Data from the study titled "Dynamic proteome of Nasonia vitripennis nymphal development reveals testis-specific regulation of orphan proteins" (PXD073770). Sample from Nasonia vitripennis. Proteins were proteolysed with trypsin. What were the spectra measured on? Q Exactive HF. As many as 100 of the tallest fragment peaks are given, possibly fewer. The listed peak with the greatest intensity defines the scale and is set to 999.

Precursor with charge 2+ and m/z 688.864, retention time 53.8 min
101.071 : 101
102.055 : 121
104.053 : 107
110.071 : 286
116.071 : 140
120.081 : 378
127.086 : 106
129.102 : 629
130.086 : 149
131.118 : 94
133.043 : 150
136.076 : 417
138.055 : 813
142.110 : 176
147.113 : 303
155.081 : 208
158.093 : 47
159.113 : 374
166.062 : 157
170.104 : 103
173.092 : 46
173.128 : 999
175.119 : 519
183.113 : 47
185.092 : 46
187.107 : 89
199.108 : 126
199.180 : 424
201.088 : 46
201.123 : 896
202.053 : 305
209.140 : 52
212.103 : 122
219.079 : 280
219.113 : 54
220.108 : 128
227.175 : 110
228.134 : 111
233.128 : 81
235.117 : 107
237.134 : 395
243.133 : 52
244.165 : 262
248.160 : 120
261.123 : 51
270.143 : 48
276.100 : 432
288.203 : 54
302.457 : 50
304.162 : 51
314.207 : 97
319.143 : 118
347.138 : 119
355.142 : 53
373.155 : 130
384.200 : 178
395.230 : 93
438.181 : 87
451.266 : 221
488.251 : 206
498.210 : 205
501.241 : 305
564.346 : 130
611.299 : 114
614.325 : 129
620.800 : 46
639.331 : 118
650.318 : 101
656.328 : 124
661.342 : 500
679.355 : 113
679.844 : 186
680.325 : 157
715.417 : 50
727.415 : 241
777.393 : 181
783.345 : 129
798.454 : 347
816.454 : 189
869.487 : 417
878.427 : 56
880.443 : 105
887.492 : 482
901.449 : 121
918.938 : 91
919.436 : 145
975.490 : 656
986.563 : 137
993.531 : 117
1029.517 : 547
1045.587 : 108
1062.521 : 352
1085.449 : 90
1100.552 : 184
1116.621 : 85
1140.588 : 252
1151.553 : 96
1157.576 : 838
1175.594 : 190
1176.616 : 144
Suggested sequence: VHFIAEGEVTFK (90%)
Mods: none; Theoretical neutral mass: 1375.7136 Da; Explained intensity: 16%; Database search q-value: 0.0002; Protein match: Heat shock protein 83 (100114164, A0A7M7G1R4)
Fragment annotation: 147.113 [y1], 395.230 [y3], 880.443 [y8], 993.531 [y9], 1140.588 [y10], 639.331 [y11^2], 237.134 [b2], 384.200 [b3], 129.102 [y1-H2O], 130.086 [y1-NH3], 679.355 [b6-H2O], 209.140 [a2], 102.055 [immonium E], 110.071 [immonium H], 120.081 [immonium F]
Probably co-isolated: TVLSPTYLPNDR, charge 2, m/z 688.36; its peaks: 175.119 [y1], 201.123 [b2], 314.207 [b3], 501.241 [y4], 614.325 [y5], 777.393 [y6], 975.490 [y8], 1062.521 [y9]